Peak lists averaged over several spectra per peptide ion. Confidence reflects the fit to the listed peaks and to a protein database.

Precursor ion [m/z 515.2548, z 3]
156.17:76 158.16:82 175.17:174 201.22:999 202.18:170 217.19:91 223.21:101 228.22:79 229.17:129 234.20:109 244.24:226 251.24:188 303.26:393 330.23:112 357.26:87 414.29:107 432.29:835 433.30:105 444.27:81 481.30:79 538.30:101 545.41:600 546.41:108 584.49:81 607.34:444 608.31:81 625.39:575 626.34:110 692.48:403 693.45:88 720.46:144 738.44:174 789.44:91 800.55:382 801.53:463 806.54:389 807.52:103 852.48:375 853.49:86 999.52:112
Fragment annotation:
y1-NH3	158.16
y1	175.17
a2	223.21
y2-H2O	228.22
y2-NH3	229.17
b2	251.24
y3	303.26
y4-H2O	414.29
y4	432.29
y4 isotope	433.30
b4	481.30
b5	538.30
y5	545.41
y5 isotope	546.41
b6-H2O	607.34
b6-H2O isotope	608.31
b6	625.39
b6 isotope	626.34
y6	692.48
y6 isotope	693.45
b7-H2O	720.46
b7	738.44
y7-NH3	789.44
y7	806.54
y7 isotope	807.52
b8	852.48
b8 isotope	853.49
b9	999.52
Possible identities:
* HLDDGSINFIEGAR	0.99
Monoisotopic mass: 1542.7427 Da
Intensity explained: 69%

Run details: This one is from Zea mays. The data were collected using HCD fragmentation. The fragment scans are low resolution (about ±0.5 m/z).